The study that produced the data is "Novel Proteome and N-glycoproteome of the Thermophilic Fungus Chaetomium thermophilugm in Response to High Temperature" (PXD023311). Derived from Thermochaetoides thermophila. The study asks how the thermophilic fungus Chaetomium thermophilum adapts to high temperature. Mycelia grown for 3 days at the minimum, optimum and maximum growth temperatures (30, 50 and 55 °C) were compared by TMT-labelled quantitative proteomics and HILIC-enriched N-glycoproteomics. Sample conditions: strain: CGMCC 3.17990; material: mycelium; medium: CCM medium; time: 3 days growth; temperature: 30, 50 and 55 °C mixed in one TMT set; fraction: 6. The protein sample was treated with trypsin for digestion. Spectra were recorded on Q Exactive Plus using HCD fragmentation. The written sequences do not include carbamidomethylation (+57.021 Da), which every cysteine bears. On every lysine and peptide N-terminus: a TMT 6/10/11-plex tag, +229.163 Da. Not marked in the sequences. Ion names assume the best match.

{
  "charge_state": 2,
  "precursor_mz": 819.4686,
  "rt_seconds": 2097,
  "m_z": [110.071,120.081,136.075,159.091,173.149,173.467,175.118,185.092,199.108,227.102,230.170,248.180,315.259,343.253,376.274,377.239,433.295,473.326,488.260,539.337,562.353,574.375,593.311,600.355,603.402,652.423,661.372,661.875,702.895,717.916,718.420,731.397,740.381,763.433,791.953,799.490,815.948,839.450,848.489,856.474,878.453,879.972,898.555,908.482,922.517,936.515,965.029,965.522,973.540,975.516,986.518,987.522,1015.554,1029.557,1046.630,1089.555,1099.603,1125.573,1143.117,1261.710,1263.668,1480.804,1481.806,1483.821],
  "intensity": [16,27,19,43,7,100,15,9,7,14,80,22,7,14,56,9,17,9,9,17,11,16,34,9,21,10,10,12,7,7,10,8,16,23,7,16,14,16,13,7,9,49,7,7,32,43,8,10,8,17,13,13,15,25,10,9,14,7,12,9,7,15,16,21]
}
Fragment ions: [(230.170, "intact tag"), (376.274, "y1"), (593.311, "b3"), (120.081, "imm. F"), (136.075, "imm. Y"), (539.337, "y2"), (740.381, "b4"), (839.450, "b5"), (799.490, "y4"), (1099.603, "b7"), (987.522, "b6 M+1"), (986.518, "b6"), (652.423, "y3"), (1261.710, "y8"), (377.239, "b1"), (898.555, "y5")]
Ranking:
1. FTDFVFLYK, probability 99%
Modified residues: only the fixed ones
Formula: C77[13C]8H122N12[15N]2O18
Calculated mass: 1636.9271 Da
Matched intensity: 31%
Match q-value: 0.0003
Organism: Chaetomium thermophilum
Neutral mass: 1636.923 Da